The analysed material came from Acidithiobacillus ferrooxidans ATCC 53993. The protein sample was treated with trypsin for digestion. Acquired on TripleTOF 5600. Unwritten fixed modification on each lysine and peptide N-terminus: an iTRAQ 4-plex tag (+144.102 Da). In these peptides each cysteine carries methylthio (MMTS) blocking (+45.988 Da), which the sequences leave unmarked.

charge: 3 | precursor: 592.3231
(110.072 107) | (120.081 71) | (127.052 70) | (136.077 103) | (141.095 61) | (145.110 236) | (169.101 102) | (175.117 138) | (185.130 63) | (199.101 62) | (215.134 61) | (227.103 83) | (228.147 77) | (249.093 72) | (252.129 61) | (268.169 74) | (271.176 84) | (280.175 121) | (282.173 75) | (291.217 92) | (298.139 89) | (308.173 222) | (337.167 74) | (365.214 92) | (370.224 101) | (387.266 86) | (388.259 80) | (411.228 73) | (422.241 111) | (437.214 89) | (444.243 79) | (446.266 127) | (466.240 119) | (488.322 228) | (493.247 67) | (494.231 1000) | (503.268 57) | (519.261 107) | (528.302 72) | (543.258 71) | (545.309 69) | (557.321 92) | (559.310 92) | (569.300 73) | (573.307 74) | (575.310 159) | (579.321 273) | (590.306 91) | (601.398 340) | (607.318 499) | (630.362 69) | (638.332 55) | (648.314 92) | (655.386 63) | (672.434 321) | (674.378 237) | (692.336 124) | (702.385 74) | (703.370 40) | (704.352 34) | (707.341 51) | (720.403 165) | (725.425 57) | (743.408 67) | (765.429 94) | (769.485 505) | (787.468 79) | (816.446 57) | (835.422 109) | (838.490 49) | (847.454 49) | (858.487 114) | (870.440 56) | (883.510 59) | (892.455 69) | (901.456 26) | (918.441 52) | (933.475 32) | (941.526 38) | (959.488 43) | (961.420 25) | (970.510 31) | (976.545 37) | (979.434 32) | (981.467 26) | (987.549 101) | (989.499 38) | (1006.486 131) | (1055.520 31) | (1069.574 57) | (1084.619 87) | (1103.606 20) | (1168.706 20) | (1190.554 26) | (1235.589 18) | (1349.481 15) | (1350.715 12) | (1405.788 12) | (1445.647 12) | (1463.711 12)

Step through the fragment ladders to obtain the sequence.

Precursor m/z 592.3231 at 3+ works out to 1773.947 Da neutral mass.

Reading the y ions from the C-terminus, with water plus a proton (19.018) as the start:
y1 175.117: +156.099 = R
y3 387.266: +212.149 = a gap that may be L/I + V (this step gives no order)
y4 488.322: +101.056 = T
y5 601.398: +113.076 = L/I
y6 672.434: +71.036 = A
y7 769.485: +97.051 = P
From the last y ion to the whole peptide (MH+): 1005.47 = unidentified residues

The b ladder begins at 1.007 (a proton) and is read from the N-terminus:
b1 308.173: +307.166 = Y with the terminal +144.10
b2 437.214: +129.041 = E
b3 494.231: +57.017 = G
b4 607.318: +113.087 = L/I
b5 720.403: +113.085 = L/I
b6 835.422: +115.019 = D
b7 892.455: +57.033 = G
b8 1006.486: +114.031 = N

Partial sequence: YEGLLDGNPALT{212.149}R. L stands for leucine or isoleucine, which have the same mass.

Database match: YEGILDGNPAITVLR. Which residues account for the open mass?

212.149 Da is VL, whose residues add up to 212.152.
Peptide mass: 1773.975 Da (calculated).

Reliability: near certain, 99%
Peak assignments: y1 = 175.117, y3 = 387.266, y4 = 488.322, y5 = 601.398, y6 = 672.434, y7 = 769.485, y10²⁺ = 528.302, b1 = 308.173, b2 = 437.214, b3 = 494.231, b4 = 607.318, b5 = 720.403, b6 = 835.422, b7 = 892.455, b8 = 1006.486, y2-NH3 = 271.176, b5-H2O = 702.385, a1 = 280.175, a3 = 466.240, a4 = 579.321, immonium Y = 136.077